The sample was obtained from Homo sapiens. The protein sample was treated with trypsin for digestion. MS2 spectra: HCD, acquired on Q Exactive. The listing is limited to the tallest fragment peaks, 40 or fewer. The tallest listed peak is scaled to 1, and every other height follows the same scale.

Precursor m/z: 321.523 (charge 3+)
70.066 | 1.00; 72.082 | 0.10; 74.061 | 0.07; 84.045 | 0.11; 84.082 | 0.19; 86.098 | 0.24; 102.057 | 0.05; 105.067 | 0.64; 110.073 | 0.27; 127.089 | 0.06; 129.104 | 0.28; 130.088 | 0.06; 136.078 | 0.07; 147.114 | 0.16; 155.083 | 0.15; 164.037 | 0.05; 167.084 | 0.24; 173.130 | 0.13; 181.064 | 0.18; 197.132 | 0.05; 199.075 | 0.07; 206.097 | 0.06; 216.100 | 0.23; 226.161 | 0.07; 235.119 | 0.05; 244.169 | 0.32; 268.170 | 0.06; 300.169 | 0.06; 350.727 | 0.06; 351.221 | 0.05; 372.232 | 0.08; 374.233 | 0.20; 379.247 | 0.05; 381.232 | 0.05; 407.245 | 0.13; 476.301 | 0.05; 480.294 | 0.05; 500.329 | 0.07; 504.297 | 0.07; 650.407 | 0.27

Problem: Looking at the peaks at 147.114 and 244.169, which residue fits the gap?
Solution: The spacing of 97.055 matches proline (P), whose residue mass is 97.053.

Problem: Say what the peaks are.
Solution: 147.114 [y1], 74.061 [y1^2], 244.169 [y2], 381.232 [y3], 480.294 [y4], 650.407 [y6], 374.233 [y7^2], 216.100 [b2], 129.104 [y1-H2O], 130.088 [y1-NH3], 199.075 [b2-NH3], 127.089 [internal PG-CO], 155.083 [internal PG], 235.119 [internal HP], 268.170 [internal PGL], 407.245 [internal GLVH], 504.297 [internal PGLVH], 70.066 [imm P], 72.082 [imm V], 84.045 [imm Q-NH3], 84.082 [imm K-NH3], 86.098 [imm L/I], 110.073 [imm H]

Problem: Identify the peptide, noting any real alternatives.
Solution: SQPGLVHPK
Conf.: firm, 99%